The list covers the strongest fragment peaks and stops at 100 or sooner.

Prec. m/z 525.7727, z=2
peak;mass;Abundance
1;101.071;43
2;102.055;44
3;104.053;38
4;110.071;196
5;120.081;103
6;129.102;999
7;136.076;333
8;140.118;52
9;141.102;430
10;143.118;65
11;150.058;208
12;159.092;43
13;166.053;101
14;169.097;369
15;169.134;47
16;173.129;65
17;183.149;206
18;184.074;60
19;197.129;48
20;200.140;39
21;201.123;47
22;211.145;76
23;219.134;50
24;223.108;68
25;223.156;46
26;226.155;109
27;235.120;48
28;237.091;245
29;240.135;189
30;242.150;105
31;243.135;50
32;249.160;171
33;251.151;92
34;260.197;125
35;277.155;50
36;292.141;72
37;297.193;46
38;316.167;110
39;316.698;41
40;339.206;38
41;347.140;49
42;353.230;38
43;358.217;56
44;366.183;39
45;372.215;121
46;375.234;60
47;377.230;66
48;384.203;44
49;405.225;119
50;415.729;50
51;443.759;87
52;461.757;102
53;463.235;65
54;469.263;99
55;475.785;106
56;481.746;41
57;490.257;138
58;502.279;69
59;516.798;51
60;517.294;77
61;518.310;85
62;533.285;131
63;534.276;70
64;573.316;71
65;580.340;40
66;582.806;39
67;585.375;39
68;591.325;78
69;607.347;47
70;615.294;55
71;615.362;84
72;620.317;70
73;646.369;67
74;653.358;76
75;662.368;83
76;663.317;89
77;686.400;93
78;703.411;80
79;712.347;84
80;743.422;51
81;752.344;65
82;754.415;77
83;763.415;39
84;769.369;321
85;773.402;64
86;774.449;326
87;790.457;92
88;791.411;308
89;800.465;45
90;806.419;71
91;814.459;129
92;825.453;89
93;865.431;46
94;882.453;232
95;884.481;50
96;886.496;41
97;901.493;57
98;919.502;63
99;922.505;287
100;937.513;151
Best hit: APIGPHLQSM
Conf.: confident
Other possibilities: none close
Molecular formula: C46H75N13O13S
Mass error: -1.9 ppm
Intensity explained: 31%
Bonds covered: 9 of 9
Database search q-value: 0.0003
Taxon: Homo sapiens
Measured neutral mass: 1049.531 Da
Order not fixed by the main ion series: none
Matched peaks: immonium Q (101.071), immonium M (104.053), immonium H (110.071), a2 (141.102), y1 (150.058), b2 (169.097), y2 (237.091), GPH internal (292.141), b4 (339.206), y3-H2O (347.140), IGPH internal (405.225), y9-NH3++ (481.746), y9++ (490.257), PIGPH internal (502.279), b6 (573.316), y5 (615.294), PIGPHL internal (615.362), b7 (686.400), y6 (712.347), y7-NH3 (752.344), y7 (769.369), b8 (814.459), y8-NH3 (865.431), y8 (882.453), b9 (901.493)
Probable second peptide in the scan: KPAFFAEKL [z=2] - b2 (226.155), y2 (260.197), b3 (297.193), y5 (607.347), b6 (662.368), y6 (754.415), b7 (791.411), y7 (825.453), b8 (919.502), y8 (922.505)

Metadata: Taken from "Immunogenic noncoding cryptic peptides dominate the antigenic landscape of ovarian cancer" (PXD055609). Sample organism: Homo sapiens. These are peptides measured without any protease digest. Tandem mass spectra were obtained on Orbitrap Eclipse by means of HCD fragmentation.